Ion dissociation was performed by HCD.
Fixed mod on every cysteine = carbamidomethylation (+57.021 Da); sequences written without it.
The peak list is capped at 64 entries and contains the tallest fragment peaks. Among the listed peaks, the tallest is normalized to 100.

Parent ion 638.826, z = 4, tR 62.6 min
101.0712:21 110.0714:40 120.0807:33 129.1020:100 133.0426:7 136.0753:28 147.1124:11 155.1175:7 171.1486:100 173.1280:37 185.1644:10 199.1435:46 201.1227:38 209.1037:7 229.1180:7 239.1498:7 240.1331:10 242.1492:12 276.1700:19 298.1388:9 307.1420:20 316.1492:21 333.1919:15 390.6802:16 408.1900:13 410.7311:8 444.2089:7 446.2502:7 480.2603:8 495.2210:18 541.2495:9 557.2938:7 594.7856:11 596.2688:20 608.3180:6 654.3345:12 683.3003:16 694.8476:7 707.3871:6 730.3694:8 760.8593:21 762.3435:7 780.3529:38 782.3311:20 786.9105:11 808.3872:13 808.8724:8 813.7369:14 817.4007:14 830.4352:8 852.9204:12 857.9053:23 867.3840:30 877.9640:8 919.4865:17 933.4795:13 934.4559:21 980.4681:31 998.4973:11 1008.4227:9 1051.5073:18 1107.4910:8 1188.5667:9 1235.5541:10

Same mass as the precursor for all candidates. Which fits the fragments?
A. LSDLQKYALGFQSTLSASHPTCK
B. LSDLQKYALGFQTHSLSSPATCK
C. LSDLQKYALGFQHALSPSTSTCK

Answer: C (LSDLQKYALGFQHALSPSTSTCK). Count of matched b and y ions: 16 for A, 15 for B and 24 for C.

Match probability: 0.99
Annotated peaks: 101.0712 (imm(Q)); 110.0714 (imm(H)); 120.0807 (imm(F)); 129.1020 (y1-H2O); 133.0426 (imm(C(cam))); 136.0753 (imm(Y)); 147.1124 (y1); 173.1280 (a2); 201.1227 (b2); 209.1037 (internal HA); 229.1180 (internal DL); 242.1492 (internal LQ); 298.1388 (b3-H2O); 307.1420 (y2); 316.1492 (b3); 390.6802 (y7(2+)); 408.1900 (y3); 444.2089 (internal SDLQ); 495.2210 (y4); 557.2938 (b5); 594.7856 (y11(2+)); 596.2688 (y5); 683.3003 (y6); 760.8593 (y14(2+)); 762.3435 (y7-H2O); 780.3529 (y7); 786.9105 (b14(2+)); 813.7369 (y22(3+)); 817.4007 (y15(2+)); 830.4352 (b7-H2O); 852.9204 (y16(2+)); 867.3840 (y8); 877.9640 (b16-H2O(2+)); 919.4865 (b8); 934.4559 (y17(2+)); 980.4681 (y9); 998.4973 (y18(2+)); 1051.5073 (y10); 1188.5667 (y11)